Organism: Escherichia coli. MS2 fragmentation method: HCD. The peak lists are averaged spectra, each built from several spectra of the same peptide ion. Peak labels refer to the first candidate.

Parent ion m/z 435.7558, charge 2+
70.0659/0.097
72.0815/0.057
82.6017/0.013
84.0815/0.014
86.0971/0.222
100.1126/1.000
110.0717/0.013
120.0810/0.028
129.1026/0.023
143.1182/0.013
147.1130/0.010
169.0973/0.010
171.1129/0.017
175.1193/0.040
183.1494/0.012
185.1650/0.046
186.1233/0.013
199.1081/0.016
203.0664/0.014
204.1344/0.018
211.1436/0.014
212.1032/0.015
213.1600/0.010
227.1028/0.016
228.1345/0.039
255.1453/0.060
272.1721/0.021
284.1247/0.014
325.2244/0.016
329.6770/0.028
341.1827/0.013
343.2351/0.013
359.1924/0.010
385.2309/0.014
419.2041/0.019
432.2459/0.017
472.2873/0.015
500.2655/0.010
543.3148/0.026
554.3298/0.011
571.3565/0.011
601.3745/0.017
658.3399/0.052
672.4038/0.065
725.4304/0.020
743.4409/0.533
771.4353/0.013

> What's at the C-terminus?
It is arginine (R).

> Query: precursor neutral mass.
869.497 Da = 2 × (m/z − 1.00728).

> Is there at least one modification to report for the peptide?
No reportable modification.

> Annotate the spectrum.
175.1193 is y1 +R; 672.4038 is y6; 385.2309 is y7²⁺ +P; 199.1081 is b2 +TP; 341.1827 is b4 +AA; 171.1129 is a2; 70.0659 is Imm-P; 86.0971 is Imm-L/I

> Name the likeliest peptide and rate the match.
TPAALELR
Estimated probability: 99%

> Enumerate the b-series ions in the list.
b2 and b4.

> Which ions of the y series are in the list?
y1, y6 and y7.

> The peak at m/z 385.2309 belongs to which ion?
For m/z 385.2309, the assignment is y7²⁺: the last 7 residues (PAALELR), charge 2+.